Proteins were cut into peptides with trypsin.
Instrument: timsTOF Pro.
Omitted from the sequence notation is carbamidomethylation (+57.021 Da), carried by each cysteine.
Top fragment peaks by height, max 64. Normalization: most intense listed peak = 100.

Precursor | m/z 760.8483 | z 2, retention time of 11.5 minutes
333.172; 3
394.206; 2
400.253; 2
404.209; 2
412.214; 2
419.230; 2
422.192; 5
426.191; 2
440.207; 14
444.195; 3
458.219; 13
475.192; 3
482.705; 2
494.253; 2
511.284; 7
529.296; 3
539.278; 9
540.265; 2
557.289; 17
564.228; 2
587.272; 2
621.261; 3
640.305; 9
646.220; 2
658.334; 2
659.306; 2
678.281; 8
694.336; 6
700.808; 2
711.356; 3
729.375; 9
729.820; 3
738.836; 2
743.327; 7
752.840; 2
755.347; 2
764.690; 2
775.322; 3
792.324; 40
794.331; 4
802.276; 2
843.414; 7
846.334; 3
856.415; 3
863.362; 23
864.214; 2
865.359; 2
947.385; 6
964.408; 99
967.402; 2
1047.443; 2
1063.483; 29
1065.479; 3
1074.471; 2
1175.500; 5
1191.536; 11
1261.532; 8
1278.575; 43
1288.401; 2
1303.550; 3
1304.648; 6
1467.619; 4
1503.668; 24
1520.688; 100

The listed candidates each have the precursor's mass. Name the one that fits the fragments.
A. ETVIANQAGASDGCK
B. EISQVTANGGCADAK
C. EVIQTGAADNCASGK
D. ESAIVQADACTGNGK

Result: B, EISQVTANGGCADAK. Count the b and y ions that match: 1 for A, 17 for B, 0 for C and 1 for D.

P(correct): 99%
Annotation: precursor = 1520.688; y10 = 964.408; y13 = 1278.575; y8 = 792.324; y11 = 1063.483; y9 = 863.362; b5 = 557.289; b4-H2O = 440.207; b4 = 458.219; y12 = 1191.536; b5-H2O = 539.278; b7 = 729.375; y13-NH3 = 1261.532; y7 = 678.281; b8 = 843.414; y10-NH3 = 947.385; y9-NH3 = 846.334; a5 = 529.296; y6 = 621.261; b7-H2O = 711.356; y3 = 333.172; b13 = 1303.550; b6 = 658.334; b5-NH3 = 540.265; y4 = 404.209; y10²⁺ = 482.705; y12-H2O²⁺ = 587.272